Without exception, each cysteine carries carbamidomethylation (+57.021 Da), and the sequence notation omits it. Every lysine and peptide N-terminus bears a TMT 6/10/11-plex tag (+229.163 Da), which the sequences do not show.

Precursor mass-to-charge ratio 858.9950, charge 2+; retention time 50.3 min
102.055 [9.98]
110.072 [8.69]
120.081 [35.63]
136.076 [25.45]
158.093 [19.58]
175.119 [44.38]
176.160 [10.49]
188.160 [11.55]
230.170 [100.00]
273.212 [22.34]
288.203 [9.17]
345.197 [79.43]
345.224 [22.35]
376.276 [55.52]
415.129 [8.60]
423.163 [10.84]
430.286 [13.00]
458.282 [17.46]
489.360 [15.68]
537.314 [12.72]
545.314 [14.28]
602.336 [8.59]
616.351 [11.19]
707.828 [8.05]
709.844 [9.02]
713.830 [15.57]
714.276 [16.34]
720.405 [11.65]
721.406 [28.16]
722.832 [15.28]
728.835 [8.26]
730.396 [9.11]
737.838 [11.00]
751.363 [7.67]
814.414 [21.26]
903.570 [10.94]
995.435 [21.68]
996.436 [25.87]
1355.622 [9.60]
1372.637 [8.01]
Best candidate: DLSGPDAETLLK
Confidence in the match: firm
Mods: only the fixed ones
Precursor mass error: +2.5 ppm
Explained intensity: 43%
Bonds covered: 7 of 11
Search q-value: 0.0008
Taxon: Mus musculus
Measured neutral mass: 1715.975 Da
Labelled peaks:
| m/z | ion |
|---|---|
| 102.055 | imm E |
| 230.170 | whole tag |
| 345.197 | b1 |
| 376.276 | y1 |
| 430.286 | a2 |
| 458.282 | b2 |
| 489.360 | y2 |
| 545.314 | b3 |
| 602.336 | b4 |
| 814.414 | b6 |
| 903.570 | y6 |

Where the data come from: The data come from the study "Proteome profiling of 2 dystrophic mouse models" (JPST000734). Taxonomy: Mus musculus. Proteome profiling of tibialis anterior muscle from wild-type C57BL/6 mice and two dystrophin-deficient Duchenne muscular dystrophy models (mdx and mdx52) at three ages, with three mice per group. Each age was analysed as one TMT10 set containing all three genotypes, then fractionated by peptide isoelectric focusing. Muscle cryosections lysed in SDS, filter-aided digestion with trypsin, TMT10plex labelling, IPG-IEF pH 3.7-4.9 peptide fractionation; nanoLC C18 with DMSO/formic acid gradient, Q Exactive data-dependent top-5 HCD. Sample details: strain: C57BL/6 background; material: tibialis anterior muscle; health: mixed: healthy and Duchenne muscular dystrophy models; multiplexed genotypes: wild type, mdx, mdx52 (3 mice each); fraction: IEF fraction 13. Peptides were generated by digestion with trypsin. Recorded with HCD fragmentation (instrument: Q Exactive).